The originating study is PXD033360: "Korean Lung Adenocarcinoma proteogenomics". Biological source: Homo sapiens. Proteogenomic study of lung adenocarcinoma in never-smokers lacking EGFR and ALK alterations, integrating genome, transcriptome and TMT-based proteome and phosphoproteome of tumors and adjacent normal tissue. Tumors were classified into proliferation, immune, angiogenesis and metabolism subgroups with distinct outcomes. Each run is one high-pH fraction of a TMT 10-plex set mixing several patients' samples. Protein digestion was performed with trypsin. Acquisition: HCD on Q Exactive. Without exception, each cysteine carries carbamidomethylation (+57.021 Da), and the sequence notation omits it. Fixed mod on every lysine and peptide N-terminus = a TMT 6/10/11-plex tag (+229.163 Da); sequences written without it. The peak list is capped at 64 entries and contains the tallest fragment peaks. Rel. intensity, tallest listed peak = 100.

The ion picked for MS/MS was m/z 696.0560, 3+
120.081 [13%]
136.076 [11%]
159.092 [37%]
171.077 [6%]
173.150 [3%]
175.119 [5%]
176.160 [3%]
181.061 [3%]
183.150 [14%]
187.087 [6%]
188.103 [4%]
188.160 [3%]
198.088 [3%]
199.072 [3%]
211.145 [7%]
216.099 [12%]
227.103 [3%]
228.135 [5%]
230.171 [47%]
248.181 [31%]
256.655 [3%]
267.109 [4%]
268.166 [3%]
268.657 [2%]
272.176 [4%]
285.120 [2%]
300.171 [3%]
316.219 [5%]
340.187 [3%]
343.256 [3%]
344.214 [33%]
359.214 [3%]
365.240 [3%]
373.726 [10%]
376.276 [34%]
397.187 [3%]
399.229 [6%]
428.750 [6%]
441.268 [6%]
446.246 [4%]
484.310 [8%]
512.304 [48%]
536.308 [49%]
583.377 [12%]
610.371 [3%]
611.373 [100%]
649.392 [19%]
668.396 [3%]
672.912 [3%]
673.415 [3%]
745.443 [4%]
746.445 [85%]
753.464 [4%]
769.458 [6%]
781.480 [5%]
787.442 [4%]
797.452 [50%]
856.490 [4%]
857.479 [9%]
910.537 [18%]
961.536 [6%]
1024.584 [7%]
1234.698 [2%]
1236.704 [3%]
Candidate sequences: {"NPAVWLNTSQPLCK": 0.99}
Modifications: only the fixed ones
Calculated mass: 2085.1447 Da
Precursor error: +0.7 ppm
Cleavages seen: 12 of 13
Protein match: Methyl-CpG-binding domain protein 2 (MBD2, Q9UBB5)
Location: 347-360
Neutral mass: 2085.146 Da
Order not fixed by the main ion series: S9-Q10
Annotated peaks:
immonium W: 159.092
int. PL-CO: 183.150
int. NT-CO: 188.103
int. NT-H2O: 198.088
int. PL: 211.145
int. NT: 216.099
int. LN: 228.135
intact tag: 230.171
int. PAV: 268.166
y2 2+: 268.657
int. WL-CO: 272.176
int. WL: 300.171
a1: 316.219
b1: 344.214
y4 2+: 373.726
y1: 376.276
b2: 441.268
a3: 484.310
b3: 512.304
y2: 536.308
a4: 583.377
b4: 611.373
y3: 649.392
y4: 746.445
a5: 769.458
b5: 797.452
y5-NH3: 857.479
b6: 910.537
y6: 961.536
b7: 1024.584